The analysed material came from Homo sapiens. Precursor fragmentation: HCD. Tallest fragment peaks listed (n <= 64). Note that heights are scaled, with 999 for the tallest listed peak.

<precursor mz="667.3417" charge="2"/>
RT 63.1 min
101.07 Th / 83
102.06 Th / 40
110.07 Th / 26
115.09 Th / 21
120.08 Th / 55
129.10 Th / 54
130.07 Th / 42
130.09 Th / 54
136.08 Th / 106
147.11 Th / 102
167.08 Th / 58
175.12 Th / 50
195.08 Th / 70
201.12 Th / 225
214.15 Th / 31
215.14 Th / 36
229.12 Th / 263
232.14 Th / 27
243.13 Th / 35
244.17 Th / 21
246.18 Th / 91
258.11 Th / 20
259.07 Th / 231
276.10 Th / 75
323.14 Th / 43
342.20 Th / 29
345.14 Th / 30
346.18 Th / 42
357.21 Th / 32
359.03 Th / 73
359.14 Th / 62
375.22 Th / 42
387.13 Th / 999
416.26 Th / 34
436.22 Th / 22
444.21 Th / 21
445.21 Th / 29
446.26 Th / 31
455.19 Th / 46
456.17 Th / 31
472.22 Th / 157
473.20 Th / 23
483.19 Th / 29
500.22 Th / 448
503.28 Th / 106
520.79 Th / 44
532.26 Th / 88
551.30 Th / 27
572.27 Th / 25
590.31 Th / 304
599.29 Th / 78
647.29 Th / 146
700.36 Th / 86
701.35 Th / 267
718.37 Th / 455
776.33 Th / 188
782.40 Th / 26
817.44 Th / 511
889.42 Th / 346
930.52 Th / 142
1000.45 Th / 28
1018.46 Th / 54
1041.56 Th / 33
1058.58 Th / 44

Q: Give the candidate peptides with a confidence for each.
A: QM[+15.9949]QLVQSGAEVK
Probability: 0.99

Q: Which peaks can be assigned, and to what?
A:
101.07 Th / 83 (a1)
102.06 Th / 40 (Imm-E)
110.07 Th / 26 (unknown)
115.09 Th / 21 (unknown)
120.08 Th / 55 (unknown)
129.10 Th / 54 (y1-18)
130.07 Th / 42 (unknown)
130.09 Th / 54 (y1-17)
136.08 Th / 106 (unknown)
147.11 Th / 102 (y1)
167.08 Th / 58 (unknown)
175.12 Th / 50 (unknown)
195.08 Th / 70 (unknown)
201.12 Th / 225 (internal EV-28)
214.15 Th / 31 (unknown)
215.14 Th / 36 (unknown)
229.12 Th / 263 (internal EV)
232.14 Th / 27 (unknown)
243.13 Th / 35 (unknown)
244.17 Th / 21 (unknown)
246.18 Th / 91 (y2)
258.11 Th / 20 (internal GAE)
259.07 Th / 231 (b2-17)
276.10 Th / 75 (b2)
323.14 Th / 43 (unknown)
342.20 Th / 29 (unknown)
345.14 Th / 30 (internal SGAE)
346.18 Th / 42 (unknown)
357.21 Th / 32 (y3-18)
359.03 Th / 73 (unknown)
359.14 Th / 62 (unknown)
375.22 Th / 42 (y3)
387.13 Th / 999 (b3-17)
416.26 Th / 34 (unknown)
436.22 Th / 22 (unknown)
444.21 Th / 21 (unknown)
445.21 Th / 29 (unknown)
446.26 Th / 31 (y4)
455.19 Th / 46 (unknown)
456.17 Th / 31 (unknown)
472.22 Th / 157 (unknown)
473.20 Th / 23 (unknown)
483.19 Th / 29 (unknown)
500.22 Th / 448 (b4-17)
503.28 Th / 106 (y5)
520.79 Th / 44 (y10-18(2+))
532.26 Th / 88 (unknown)
551.30 Th / 27 (unknown)
572.27 Th / 25 (unknown)
590.31 Th / 304 (y6)
599.29 Th / 78 (b5-17)
647.29 Th / 146 (unknown)
700.36 Th / 86 (y7-18)
701.35 Th / 267 (y7-17)
718.37 Th / 455 (y7)
776.33 Th / 188 (unknown)
782.40 Th / 26 (unknown)
817.44 Th / 511 (y8)
889.42 Th / 346 (unknown)
930.52 Th / 142 (y9)
1000.45 Th / 28 (unknown)
1018.46 Th / 54 (unknown)
1041.56 Th / 33 (y10-17)
1058.58 Th / 44 (y10)

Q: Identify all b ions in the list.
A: b2.

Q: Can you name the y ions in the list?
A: y1, y2, y3, y4, y5, y6, y7, y8, y9 and y10.